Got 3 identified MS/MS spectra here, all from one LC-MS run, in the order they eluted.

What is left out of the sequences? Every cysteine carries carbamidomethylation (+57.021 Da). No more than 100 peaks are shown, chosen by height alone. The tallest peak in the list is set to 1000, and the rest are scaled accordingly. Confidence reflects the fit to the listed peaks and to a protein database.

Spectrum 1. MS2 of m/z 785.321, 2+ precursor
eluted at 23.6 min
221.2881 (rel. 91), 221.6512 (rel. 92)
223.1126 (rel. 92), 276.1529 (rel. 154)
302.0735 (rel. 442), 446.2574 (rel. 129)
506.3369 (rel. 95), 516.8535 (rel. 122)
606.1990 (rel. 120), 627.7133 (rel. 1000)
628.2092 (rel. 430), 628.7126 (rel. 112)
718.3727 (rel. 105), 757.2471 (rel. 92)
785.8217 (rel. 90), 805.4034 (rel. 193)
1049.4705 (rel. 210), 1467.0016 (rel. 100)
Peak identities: 276.15 = y2 +EK | 446.26 = y4 +GL | 718.37 = y7 +GNT | 805.40 = y8 +S | 1049.47 = y10 +DE
Shortlist:
* SGDNM(ox)DESGNTGLEK, 0.90
PTMs: oxidation on M5
Elemental formula: C59H96N18O30S
Calculated monoisotopic mass: 1568.6260 Da
Bond coverage: 5 of 14
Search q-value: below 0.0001

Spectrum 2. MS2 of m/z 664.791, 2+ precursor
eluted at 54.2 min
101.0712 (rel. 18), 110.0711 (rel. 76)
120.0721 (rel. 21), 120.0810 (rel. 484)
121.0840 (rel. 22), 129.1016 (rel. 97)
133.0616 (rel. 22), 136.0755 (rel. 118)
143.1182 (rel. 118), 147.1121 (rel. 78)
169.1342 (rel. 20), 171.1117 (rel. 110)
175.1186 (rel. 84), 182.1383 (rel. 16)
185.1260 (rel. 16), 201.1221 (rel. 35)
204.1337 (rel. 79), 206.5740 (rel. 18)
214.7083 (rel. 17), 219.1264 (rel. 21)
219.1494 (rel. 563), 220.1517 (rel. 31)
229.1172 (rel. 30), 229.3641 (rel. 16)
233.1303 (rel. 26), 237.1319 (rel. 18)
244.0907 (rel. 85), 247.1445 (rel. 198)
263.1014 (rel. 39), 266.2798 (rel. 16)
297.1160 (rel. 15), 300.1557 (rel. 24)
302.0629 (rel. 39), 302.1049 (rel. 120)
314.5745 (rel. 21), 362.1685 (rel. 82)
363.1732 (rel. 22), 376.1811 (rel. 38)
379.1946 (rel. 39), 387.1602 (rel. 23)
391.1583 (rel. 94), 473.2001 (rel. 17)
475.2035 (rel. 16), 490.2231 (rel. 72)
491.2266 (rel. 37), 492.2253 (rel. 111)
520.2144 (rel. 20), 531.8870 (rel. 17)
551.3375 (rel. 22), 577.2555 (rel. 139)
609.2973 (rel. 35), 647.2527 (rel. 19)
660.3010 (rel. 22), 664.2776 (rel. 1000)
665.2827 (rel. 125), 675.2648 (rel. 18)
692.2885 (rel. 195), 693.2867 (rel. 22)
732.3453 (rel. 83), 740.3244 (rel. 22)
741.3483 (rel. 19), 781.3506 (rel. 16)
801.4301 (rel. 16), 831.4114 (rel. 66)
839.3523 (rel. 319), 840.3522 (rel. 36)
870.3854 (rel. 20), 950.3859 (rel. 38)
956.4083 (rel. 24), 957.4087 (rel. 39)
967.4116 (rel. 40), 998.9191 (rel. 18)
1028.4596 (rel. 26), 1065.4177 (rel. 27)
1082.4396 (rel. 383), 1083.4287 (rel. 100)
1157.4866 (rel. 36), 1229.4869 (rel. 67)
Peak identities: 147.11 = y1 +K | 204.13 = y2 +G | 376.18 = y4 +GD | 577.26 = y6 +SN | 692.29 = y7 +D | 967.41 = y9 +QF | 1082.44 = y10 +D | 1229.49 = y11 +F | 247.14 = b2 +VF | 362.17 = b3 +D | 490.22 = b4 +Q | 839.35 = b7 +FDS | 129.10 = y1-H2O | 675.26 = y7-NH3 | 950.39 = y9-NH3 | 475.20 = y9-H2O(2+) | 1065.42 = y10-NH3 | 473.20 = b4-NH3 | 219.15 = a2 | 244.09 = int DQ | 263.10 = int FD | 391.16 = int FDQ | 101.07 = imm. Q | 120.08 = imm. F | 121.08 = imm. F isotope | 220.15 = a2 isotope | 363.17 = b3 isotope | 491.23 = b4 isotope | 693.29 = y7 isotope | 840.35 = b7 isotope
Shortlist:
* VFDQFDSNGDGK, 0.99
PTMs: none
Elemental formula: C57H81N15O22
Calculated monoisotopic mass: 1327.5681 Da
Bond coverage: 10 of 11
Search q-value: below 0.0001
Source protein: Probable calcium-binding protein CML27 (CML27, Q9LE22)

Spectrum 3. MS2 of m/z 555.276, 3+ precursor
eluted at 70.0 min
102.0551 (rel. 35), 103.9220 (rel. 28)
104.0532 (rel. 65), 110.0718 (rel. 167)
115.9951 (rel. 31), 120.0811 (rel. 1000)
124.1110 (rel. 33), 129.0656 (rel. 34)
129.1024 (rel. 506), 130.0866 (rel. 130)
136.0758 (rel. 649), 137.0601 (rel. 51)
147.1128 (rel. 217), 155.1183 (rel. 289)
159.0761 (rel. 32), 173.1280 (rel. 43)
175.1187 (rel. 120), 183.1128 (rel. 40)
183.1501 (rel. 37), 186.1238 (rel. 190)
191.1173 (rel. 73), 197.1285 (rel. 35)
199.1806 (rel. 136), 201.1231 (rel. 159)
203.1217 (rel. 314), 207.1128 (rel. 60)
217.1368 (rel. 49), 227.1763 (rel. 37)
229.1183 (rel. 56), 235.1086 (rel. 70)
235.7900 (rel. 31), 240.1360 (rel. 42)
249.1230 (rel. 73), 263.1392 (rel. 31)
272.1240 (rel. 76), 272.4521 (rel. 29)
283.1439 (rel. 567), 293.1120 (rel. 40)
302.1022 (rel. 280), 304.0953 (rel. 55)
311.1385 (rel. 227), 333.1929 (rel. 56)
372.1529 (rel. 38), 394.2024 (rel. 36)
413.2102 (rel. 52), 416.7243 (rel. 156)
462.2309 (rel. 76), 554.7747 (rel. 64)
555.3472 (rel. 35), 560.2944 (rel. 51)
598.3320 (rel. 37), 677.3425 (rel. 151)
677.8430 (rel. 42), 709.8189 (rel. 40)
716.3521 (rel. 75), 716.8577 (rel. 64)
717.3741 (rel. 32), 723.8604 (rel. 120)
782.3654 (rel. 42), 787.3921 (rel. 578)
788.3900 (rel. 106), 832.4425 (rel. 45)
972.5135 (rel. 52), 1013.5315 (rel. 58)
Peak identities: 175.12 = y1 +R | 462.23 = y4 +TEG | 787.39 = y7 +PID | 394.20 = y7(2+) | 972.51 = y9 +GK | 560.29 = y10(2+) +F | 677.34 = y12(2+) +AY | 311.14 = b2 +FY | 283.14 = a2 | 186.12 = int GK | 201.12 = int ID-CO | 207.11 = int YA-CO | 229.12 = int ID | 235.11 = int YA | 333.19 = int FGK | 102.06 = imm. E | 120.08 = imm. F | 136.08 = imm. Y | 677.84 = y12(2+) isotope | 788.39 = y7 isotope
Shortlist:
* FYAYFGKPIDTEGR, 0.90
PTMs: none
Elemental formula: C79H110N18O22
Calculated monoisotopic mass: 1662.8042 Da
Bond coverage: 6 of 13
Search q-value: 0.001

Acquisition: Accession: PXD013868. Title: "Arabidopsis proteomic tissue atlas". Biological source: Arabidopsis thaliana. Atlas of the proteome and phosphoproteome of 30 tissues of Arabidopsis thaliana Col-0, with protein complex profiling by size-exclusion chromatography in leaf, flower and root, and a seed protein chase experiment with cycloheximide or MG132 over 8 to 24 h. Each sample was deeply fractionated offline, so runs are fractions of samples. The sample: strain: Columbia-0; genotype: wild type. Proteins were proteolysed with trypsin. Instrument used: Q Exactive HF. Fragmentation used: HCD.